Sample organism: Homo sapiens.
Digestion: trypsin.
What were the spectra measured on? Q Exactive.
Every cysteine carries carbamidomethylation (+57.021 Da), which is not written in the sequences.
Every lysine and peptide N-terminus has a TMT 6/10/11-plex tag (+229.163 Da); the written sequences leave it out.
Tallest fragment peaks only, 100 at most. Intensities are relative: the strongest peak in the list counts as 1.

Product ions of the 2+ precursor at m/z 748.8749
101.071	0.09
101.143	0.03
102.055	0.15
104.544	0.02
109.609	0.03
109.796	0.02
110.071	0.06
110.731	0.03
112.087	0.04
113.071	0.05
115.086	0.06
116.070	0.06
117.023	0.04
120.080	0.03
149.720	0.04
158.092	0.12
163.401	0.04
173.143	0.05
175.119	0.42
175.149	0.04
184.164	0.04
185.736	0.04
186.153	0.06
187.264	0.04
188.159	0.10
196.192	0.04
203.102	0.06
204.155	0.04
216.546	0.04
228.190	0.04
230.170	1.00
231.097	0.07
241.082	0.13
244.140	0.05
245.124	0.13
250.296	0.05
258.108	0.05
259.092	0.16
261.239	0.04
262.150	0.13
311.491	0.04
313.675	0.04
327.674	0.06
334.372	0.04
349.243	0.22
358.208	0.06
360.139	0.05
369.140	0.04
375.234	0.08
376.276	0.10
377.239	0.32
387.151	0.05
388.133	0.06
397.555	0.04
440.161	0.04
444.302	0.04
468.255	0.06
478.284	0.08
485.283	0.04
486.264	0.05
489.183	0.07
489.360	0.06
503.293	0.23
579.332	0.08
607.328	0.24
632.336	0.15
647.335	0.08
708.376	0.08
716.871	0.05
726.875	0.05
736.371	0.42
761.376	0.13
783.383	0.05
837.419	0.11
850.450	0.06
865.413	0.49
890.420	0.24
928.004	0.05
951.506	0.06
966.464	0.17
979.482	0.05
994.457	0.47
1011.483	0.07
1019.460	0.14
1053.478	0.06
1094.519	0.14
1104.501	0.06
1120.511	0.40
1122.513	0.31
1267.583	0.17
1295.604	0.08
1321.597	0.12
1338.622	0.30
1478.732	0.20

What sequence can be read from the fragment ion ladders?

In neutral form, the 2+ precursor at m/z 748.8749 has a mass of 1495.735 Da.

From the C-terminus, the y series, with water plus one proton (19.018) as its origin:
y1 175.119: +156.101 = R
y2 262.150: +87.031 = S
y3 375.234: +113.084 = L/I
y4 503.293: +128.059 = Q
y5 632.336: +129.043 = E
y6 761.376: +129.040 = E
y7 890.420: +129.044 = E
y8 1019.460: +129.040 = E
y9 1120.511: +101.051 = T
Intact peptide (MH+) less the final y ion: 376.23 = F with the terminal +229.16

Reading the b ions from the N-terminus, with a proton (1.007) as the start:
b1 377.239: +376.232 = F with the terminal +229.16
b2 478.284: +101.045 = T
b3 607.328: +129.044 = E
b4 736.371: +129.043 = E
b5 865.413: +129.042 = E
b6 994.457: +129.044 = E
b7 1122.513: +128.056 = Q
From the last b ion up to MH+ less water: 356.22 = a gap, not read here

With a calculated mass of 1495.736 Da, FTEEEEQLSR is the matched peptide. Caveat: nothing in these steps tells L from I.

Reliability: 99%
Peak labels:
y1: 175.119
y2: 262.150
y3: 375.234
y4: 503.293
y5: 632.336
y6: 761.376
y7: 890.420
y8: 1019.460
y9: 1120.511
b1: 377.239
b2: 478.284
b3: 607.328
b4: 736.371
b5: 865.413
b6: 994.457
b7: 1122.513
y1-17: 158.092
y2-18: 244.140
y2-17: 245.124
y3-17: 358.208
y4-18: 485.283
y4-17: 486.264
b7-18: 1104.501
a1: 349.243
a3: 579.332
a4: 708.376
a5: 837.419
a6: 966.464
a7: 1094.519
int(TE-28): 203.102
int(TE): 231.097
int(EE-18): 241.082
int(EQ): 258.108
int(EE): 259.092
int(TEE): 360.139
int(EEQ-18): 369.140
int(EEQ): 387.151
int(EEE): 388.133
int(TEEE): 489.183
immonium Q: 101.071
immonium E: 102.055
immonium R-17: 112.087
immonium F: 120.080
intact tag: 230.170